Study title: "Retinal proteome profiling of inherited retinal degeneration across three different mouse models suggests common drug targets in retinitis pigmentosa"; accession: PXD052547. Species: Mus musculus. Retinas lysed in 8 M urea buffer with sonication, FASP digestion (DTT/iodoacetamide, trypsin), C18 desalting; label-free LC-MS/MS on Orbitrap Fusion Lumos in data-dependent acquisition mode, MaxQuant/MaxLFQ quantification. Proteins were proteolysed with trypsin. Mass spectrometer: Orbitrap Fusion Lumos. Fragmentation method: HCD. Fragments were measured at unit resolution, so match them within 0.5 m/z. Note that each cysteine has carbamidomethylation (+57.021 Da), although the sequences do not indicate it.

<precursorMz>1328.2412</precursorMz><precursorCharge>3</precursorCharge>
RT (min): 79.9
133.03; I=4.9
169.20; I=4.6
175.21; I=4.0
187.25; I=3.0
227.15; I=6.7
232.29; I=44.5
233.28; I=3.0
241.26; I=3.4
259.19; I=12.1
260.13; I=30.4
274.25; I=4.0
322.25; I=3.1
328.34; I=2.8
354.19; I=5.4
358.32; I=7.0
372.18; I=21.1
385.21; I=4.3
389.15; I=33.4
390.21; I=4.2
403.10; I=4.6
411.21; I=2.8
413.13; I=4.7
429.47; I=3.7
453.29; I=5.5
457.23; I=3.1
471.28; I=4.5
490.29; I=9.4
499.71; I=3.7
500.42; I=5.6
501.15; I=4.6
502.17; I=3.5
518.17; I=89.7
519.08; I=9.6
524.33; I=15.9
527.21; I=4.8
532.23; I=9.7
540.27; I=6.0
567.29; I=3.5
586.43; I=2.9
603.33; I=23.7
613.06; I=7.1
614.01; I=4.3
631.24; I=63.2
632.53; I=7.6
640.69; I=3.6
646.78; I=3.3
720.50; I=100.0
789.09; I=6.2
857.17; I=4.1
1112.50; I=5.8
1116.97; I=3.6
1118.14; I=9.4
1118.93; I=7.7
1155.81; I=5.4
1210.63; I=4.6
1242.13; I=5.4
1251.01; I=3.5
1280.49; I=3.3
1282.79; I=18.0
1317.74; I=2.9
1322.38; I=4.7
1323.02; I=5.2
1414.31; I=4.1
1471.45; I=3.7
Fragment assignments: 175.21 = y1 +R | 322.25 = y2 +F | 453.29 = y3 +M | 227.15 = y3^2+ | 524.33 = y4 +A | 720.50 = y6 +PV | 567.29 = y9^2+ +YLH | 1210.63 = y21^2+ | 1282.79 = y23^2+ +GS | 1118.14 = y29^3+ | 260.13 = b2 +CV | 389.15 = b3 +E | 518.17 = b4 +E | 631.24 = b5 +L | 1251.01 = b22^2+ | 372.18 = b3-17 | 133.03 = a1 | 232.29 = a2 | 490.29 = a4 | 603.33 = a5 | 390.21 = b3 isotope | 519.08 = b4 isotope
Putative peptide: CVEELPEWNFDGSSTFQSEGSNSDM[+15.9949]YLHPVAMFR (prob. 90%)
PTMs: oxidation on M25
Formula: C173H248N44O59S3
Mass error: +2.4 ppm
Taxon: Mus musculus
Order not shown by the fragments: C1-V2, P6-D11, G12-S13, S14-N22, S23-M25, Y26-H28, P29-V30